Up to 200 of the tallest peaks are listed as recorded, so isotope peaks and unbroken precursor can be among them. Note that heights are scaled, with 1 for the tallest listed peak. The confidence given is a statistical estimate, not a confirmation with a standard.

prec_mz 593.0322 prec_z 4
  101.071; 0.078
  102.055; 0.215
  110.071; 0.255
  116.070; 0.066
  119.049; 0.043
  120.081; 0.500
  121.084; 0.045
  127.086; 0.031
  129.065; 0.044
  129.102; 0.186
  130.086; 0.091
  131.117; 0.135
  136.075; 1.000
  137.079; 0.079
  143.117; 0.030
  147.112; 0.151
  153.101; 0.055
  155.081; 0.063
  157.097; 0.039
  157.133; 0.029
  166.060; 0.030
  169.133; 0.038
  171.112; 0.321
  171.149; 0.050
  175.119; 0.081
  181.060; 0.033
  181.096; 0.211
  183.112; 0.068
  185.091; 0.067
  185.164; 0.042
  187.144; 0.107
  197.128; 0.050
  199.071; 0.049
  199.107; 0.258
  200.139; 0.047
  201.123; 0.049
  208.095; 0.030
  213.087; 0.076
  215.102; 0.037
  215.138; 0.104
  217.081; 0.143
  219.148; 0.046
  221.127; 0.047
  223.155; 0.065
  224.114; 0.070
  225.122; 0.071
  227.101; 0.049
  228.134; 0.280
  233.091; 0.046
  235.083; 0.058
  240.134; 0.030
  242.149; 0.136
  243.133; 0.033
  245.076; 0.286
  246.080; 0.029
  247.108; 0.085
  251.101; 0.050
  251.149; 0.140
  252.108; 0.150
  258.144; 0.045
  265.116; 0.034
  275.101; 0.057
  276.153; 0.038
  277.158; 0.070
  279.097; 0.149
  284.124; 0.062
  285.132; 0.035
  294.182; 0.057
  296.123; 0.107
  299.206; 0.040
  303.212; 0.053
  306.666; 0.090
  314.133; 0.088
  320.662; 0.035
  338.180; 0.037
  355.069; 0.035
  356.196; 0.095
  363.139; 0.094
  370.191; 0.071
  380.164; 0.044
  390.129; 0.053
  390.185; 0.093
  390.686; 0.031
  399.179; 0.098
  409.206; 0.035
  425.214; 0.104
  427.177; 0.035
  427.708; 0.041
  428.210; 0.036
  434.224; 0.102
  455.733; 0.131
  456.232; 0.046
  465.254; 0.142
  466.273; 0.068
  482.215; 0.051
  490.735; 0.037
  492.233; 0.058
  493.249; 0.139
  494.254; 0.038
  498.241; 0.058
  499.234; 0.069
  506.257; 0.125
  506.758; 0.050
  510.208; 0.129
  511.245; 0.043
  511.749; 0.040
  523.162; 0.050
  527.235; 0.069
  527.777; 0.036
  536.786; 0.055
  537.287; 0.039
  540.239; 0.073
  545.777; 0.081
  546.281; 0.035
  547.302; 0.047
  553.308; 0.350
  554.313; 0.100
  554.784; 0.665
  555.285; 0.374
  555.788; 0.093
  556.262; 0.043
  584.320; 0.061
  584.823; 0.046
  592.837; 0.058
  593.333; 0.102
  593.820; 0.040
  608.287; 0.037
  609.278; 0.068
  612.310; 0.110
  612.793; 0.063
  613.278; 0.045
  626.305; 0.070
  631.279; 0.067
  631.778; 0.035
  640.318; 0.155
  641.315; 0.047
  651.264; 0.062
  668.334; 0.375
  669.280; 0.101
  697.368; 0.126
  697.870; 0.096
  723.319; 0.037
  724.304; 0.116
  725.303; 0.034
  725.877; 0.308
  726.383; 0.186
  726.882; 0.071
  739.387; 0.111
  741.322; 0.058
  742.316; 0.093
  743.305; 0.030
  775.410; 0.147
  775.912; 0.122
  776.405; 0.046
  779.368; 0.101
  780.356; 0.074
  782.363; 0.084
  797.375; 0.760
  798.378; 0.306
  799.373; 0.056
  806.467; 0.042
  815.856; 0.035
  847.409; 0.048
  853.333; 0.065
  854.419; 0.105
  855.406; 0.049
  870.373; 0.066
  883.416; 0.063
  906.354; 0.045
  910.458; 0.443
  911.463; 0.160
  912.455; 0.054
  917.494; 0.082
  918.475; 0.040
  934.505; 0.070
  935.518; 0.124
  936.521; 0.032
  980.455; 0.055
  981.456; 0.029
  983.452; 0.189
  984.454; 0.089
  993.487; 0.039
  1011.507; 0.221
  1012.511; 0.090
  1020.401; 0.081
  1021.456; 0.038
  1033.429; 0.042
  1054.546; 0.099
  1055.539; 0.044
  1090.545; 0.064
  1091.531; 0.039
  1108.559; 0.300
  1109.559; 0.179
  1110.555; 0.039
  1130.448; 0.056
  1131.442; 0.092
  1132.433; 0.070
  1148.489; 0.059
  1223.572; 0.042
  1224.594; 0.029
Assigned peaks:
m/z 147.112: y1
m/z 303.212: y2
m/z 466.273: y3
m/z 553.308: y4
m/z 277.158: y4++
m/z 668.334: y5
m/z 797.375: y6
m/z 910.458: y7
m/z 455.733: y7++
m/z 1011.507: y8
m/z 506.257: y8++
m/z 1108.559: y9
m/z 554.784: y9++
m/z 815.856: y13++
m/z 242.149: b2
m/z 493.249: b4
m/z 640.318: b5
m/z 320.662: b5++
m/z 739.387: b6
m/z 854.419: b7
m/z 427.708: b7++
m/z 983.452: b8
m/z 492.233: b8++
m/z 631.279: b10++
m/z 129.102: y1-H2O
m/z 130.086: y1-NH3
m/z 779.368: y6-H2O
m/z 780.356: y6-NH3
m/z 390.185: y6-H2O++
m/z 993.487: y8-H2O
m/z 1090.545: y9-H2O
m/z 1091.531: y9-NH3
m/z 545.777: y9-H2O++
m/z 225.122: b2-NH3
m/z 338.180: b3-H2O
m/z 465.254: a4
m/z 171.112: PT-CO internal
m/z 181.096: PT-H2O internal
m/z 185.091: DP-CO internal
m/z 187.144: TI-CO internal
m/z 197.128: TI-H2O internal
m/z 199.107: PT internal
m/z 213.087: DP internal
m/z 215.102: VD internal
m/z 215.138: TI internal
m/z 217.081: DE-CO internal
m/z 224.114: NH-CO internal
m/z 233.091: SY-H2O internal
m/z 243.133: IE internal
m/z 245.076: DE internal
m/z 251.101: SY internal
m/z 252.108: NH internal
m/z 279.097: YD internal
m/z 285.132: HF internal
m/z 296.123: DPT-H2O internal
m/z 314.133: DPT internal
m/z 380.164: QNH internal
m/z 399.179: NHF internal
m/z 498.241: NHFV internal
m/z 523.162: DEYD internal
m/z 527.235: QNHF internal
m/z 556.262: PTIED internal
m/z 101.071: immonium Q
m/z 102.055: immonium E
m/z 110.071: immonium H
m/z 120.081: immonium F
m/z 136.075: immonium Y
m/z 121.084: immonium F M+1
m/z 137.079: immonium Y M+1
m/z 246.080: DE internal M+1
m/z 390.686: y6-H2O++ M+1
m/z 428.210: b7++ M+1
m/z 456.232: y7++ M+1
m/z 494.254: b4 M+1
m/z 506.758: y8++ M+1
m/z 546.281: y9-H2O++ M+1
m/z 554.313: y4 M+1
m/z 555.285: y9++ M+1
m/z 555.788: y9++ M+2
m/z 631.778: b10++ M+1
m/z 641.315: b5 M+1
m/z 798.378: y6 M+1
m/z 911.463: y7 M+1
m/z 984.454: b8 M+1
m/z 1012.511: y8 M+1
m/z 1109.559: y9 M+1
m/z 1110.555: y9 M+2
Ranked matches:
1) IQNHFVDEYDPTIEDSYRK 99%
Modified residues: none | Molecular formula: C105H153N27O36 | Monoisotopic mass: 2368.0972 Da | Precursor error: +1.1 ppm | Explained intensity: 62% | Backbone bonds with an ion: 15 of 18 | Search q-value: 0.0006 | Measured neutral mass: 2368.100 Da | Termini: one end was not made by the enzyme | Residues the ladder does not order: I1-Q2, N3-H4, Y9-D10

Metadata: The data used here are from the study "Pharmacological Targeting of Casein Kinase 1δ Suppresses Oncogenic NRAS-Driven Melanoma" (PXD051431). Source organism: Homo sapiens. The sample: material: cells; treatment: bait: FLAG-S-USP46; extract: tandem affinity purification (anti-FLAG then S-protein). Peptides were generated by digestion with trypsin. Mass spectrometer: Q Exactive. Fragmentation method: HCD.